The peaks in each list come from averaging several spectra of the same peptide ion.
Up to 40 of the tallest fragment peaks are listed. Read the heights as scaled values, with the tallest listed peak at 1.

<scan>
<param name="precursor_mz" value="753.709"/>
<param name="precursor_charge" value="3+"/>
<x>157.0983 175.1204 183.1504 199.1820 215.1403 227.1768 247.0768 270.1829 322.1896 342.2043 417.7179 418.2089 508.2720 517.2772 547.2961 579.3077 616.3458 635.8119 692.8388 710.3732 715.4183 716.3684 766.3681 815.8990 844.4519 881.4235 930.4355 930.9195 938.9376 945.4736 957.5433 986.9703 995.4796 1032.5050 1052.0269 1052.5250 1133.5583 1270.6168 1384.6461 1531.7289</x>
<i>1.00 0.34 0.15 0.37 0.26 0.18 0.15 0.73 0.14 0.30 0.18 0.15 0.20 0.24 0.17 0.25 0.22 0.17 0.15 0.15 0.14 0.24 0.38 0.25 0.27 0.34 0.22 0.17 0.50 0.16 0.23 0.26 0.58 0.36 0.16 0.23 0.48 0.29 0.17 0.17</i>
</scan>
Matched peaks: 175.1204 [y1] | 322.1896 [y2] | 508.2720 [y3] | 579.3077 [y4] | 716.3684 [y5] | 945.4736 [y7] | 1032.5050 [y8] | 1133.5583 [y9] | 1270.6168 [y10] | 635.8119 [y10++] | 692.8388 [y11++] | 1531.7289 [y12] | 766.3681 [y12++] | 815.8990 [y13++] | 881.4235 [y14++] | 938.9376 [y15++] | 995.4796 [y16++] | 1052.0269 [y17++] | 157.0983 [b1] | 270.1829 [b2] | 986.9703 [y16-NH3++] | 199.1820 [int. IL-CO] | 227.1768 [int. IL] | 247.0768 [int. DM] | 342.2043 [int. ILD] | 1052.5250 [y17++ 13C]
Best candidate: [+43.0058]-IILDMVFNHTSTQHAWFR
Estimated probability: 99%
Modifications: carbamylation on the N-terminus; Elemental formula: C103H151N29O27S; Calculated monoisotopic mass: 2258.1055 Da; Bonds covered: 16 of 17; Source protein: Trehalose-6-phosphate hydrolase (treC, P28904); Organism: Escherichia coli; Order taken from the database: T12-Q13

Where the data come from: The material is from Escherichia coli. Note that fragmentation was by HCD.